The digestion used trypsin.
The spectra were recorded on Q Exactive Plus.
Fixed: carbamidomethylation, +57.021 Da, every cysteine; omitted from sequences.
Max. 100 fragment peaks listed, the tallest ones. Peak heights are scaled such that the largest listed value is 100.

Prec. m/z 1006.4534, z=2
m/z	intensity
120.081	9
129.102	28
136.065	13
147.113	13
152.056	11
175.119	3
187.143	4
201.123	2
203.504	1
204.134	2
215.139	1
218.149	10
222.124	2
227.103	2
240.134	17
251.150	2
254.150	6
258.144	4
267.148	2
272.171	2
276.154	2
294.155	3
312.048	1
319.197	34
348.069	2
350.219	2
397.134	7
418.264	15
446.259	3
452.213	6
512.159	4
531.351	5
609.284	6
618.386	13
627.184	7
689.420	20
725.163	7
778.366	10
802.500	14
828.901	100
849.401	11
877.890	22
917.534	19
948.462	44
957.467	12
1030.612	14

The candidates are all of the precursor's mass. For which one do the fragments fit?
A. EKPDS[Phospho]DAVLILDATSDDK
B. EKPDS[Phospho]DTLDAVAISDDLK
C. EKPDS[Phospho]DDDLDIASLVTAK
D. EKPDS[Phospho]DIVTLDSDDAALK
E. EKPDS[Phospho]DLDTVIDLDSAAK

Candidate C: EKPDS[Phospho]DDDLDIASLVTAK. Looking at matched b and y ions, we get 3 for A, 3 for B, 12 for C, 3 for D and 4 for E.

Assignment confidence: near certain
Matched peaks:
mz,ion
129.102,y1-H2O+
147.113,y1+
201.123,y2-NH3+
218.149,y2+
240.134,b2-H2O+
258.144,b2+
319.197,y3+
418.264,y4+
452.213,b4-H2O+
531.351,y5+
618.386,y6+
689.420,y7+
725.163,int(PDS[Phospho]DDD)
802.500,y8+
828.901,y16-H3PO4++
877.890,y16++
917.534,y9+
957.467,parent-H3PO4++
1030.612,y10+